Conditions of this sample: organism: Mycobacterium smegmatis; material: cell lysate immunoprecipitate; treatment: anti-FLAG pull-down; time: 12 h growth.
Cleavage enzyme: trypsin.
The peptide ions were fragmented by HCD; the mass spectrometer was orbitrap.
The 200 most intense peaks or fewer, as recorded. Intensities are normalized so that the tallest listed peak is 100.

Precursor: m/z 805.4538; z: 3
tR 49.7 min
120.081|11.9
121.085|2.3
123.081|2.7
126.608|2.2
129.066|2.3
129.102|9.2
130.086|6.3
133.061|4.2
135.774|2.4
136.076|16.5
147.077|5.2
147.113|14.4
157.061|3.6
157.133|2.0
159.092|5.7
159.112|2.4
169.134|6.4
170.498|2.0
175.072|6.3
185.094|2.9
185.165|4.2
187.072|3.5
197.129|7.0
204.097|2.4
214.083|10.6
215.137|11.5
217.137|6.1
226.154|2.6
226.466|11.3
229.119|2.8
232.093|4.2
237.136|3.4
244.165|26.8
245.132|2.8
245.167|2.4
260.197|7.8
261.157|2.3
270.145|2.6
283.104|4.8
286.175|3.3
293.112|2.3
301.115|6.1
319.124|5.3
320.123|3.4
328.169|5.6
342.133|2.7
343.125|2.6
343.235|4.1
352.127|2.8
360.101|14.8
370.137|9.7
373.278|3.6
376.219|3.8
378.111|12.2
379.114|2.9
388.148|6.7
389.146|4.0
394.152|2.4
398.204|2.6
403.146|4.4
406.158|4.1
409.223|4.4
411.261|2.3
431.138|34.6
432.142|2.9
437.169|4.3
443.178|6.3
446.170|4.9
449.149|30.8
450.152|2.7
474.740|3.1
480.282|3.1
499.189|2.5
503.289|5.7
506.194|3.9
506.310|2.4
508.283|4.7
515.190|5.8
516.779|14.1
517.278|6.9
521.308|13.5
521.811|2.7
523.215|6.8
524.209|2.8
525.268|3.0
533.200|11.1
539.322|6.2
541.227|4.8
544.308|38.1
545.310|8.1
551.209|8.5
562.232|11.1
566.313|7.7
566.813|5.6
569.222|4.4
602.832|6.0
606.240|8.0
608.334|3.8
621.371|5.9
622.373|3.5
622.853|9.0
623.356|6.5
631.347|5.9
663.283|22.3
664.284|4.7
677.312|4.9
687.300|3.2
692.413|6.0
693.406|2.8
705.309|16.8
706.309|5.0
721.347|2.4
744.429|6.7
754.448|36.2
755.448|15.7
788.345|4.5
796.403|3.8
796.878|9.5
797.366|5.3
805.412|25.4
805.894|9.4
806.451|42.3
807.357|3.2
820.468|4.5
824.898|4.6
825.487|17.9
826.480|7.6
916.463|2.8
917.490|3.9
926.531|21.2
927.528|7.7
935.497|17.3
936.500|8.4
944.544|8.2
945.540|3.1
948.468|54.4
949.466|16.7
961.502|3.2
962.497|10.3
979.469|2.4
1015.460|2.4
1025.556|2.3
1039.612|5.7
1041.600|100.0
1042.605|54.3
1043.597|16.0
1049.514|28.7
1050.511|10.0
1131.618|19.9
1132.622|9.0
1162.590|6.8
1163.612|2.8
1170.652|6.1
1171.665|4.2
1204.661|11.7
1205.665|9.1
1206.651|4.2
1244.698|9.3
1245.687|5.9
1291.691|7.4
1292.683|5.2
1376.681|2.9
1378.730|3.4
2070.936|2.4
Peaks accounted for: y1 +K at 147.113, y3 +TQ at 376.219, y5 +PA at 544.308, y7 +PI at 754.448, y8 +A at 825.487, y9 +T at 926.531, y10 +L at 1039.612, y11 +M at 1170.652, b2 +VH at 237.136, b4 +TA at 409.223, b5 +V at 508.283, b6 +L at 621.371, b7 +A at 692.413, b9 +GA at 820.468, b10 +D at 935.497, b11++ +P at 516.779, b12 +V at 1131.618, b12++ at 566.313, b13 +I at 1244.698, b13++ at 622.853, y1-H2O at 129.102, y1-NH3 at 130.086, b10-H2O at 917.490, int. TAP at 270.145, int. LTA at 286.175, int. PATQ at 398.204, int. PIPAT at 480.282, b11++ isotope at 517.278, y5 isotope at 545.310, b12++ isotope at 566.813, b6 isotope at 622.373, b13++ isotope at 623.356, y7 isotope at 755.448, y9 isotope at 927.528, b10 isotope at 936.500, b12 isotope at 1132.622, y11 isotope at 1171.665
Putative peptide: VHTAVLAGADPVIMLTAPIPATQK (0.99)
Chemical formula: C109H184N28O31S; Calculated monoisotopic mass: 2413.3403 Da; Precursor mass error: -0.3 ppm; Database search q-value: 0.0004